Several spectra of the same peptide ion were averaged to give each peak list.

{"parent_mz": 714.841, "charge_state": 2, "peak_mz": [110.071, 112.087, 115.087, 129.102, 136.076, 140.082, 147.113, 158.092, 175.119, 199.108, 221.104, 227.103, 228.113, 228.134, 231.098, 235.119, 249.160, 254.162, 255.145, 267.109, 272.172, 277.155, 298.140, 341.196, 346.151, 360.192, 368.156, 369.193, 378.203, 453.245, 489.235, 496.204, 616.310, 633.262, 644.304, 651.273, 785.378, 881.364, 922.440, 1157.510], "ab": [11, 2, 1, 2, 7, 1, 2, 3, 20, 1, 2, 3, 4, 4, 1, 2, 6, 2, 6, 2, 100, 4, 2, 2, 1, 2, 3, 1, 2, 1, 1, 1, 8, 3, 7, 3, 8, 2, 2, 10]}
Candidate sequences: {"YLTEHPEATDPR": "secure"}
Modified residues: none
Monoisotopic mass: 1427.6681 Da
Bond coverage: 6 of 11
Source protein: D-tagatose-1,6-bisphosphate aldolase subunit GatY (gatY, P0C8J6)
Protein's organism: Escherichia coli
Assignments: imm. H at 110.071, imm. R-NH3 at 112.087, imm. Y at 136.076, y1-NH3 at 158.092, y1 at 175.119, internal-PE-CO at 199.108, internal-PE at 227.103, internal-TE at 231.098, internal-HP at 235.119, a2 at 249.160, y2-H2O at 254.162, y2-NH3 at 255.145, internal-EH at 267.109, y2 at 272.172, b2 at 277.155, internal-PEA at 298.140, b3-H2O at 360.192, internal-TEH at 368.156, y3-H2O at 369.193, b3 at 378.203, b4-H2O at 489.235, a5 at 616.310, b5 at 644.304, y7 at 785.378, y8 at 922.440, b10 at 1157.510

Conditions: Organism of origin: Escherichia coli. MS/MS fragmentation: HCD.